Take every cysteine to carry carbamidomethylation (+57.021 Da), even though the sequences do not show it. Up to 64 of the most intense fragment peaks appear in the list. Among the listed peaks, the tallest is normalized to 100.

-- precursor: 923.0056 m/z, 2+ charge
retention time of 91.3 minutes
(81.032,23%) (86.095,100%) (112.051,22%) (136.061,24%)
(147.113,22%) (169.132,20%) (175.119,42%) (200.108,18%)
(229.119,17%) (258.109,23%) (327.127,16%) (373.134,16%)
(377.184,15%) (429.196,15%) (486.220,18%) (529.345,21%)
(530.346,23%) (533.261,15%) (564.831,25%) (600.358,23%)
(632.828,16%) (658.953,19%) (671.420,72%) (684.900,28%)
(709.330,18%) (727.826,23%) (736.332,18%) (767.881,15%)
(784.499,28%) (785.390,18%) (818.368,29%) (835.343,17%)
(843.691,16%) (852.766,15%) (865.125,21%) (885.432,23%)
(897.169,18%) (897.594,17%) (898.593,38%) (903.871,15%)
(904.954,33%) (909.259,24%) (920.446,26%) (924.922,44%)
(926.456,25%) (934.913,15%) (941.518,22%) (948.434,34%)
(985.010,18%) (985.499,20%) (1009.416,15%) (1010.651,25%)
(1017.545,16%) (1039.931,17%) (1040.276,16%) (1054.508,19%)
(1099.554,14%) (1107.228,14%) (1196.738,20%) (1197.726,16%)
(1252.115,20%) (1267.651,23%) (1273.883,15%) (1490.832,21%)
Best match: LDAGEYDAIILAAAGLIR
Posterior probability: 99%
Formula: C83H137N21O26
Calculated monoisotopic mass: 1844.0044 Da
Intensity explained: 29%
Backbone bonds with an ion: 9 of 17
From protein: Porphobilinogen deaminase (hemC, A0A7L9GIX2)
Protein's organism: Pseudomonas taiwanensis
Precursor neutral mass: 1843.997 Da
Order taken from the database: L1-D2, A3-E5, D7-A8, A14-I17
Assigned peaks:
- Imm-L/I, 86.095
- y(1), 175.119
- b(2), 229.119
- AGE internal, 258.109
- DAGE internal, 373.134
- b(5), 486.220
- y(5), 529.345
- y(7), 671.420
- y(8), 784.499
- b(8), 835.343
- y(9), 897.594
- b(9), 948.434
- y(12), 1196.738

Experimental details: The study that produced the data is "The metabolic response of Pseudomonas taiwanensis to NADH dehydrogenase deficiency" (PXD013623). The sample material stems from Pseudomonas taiwanensis. The sample: strain: VLB120; material: cells. Digest: trypsin. Source instrument: 6550 iFunnel Q-TOF LC/MS.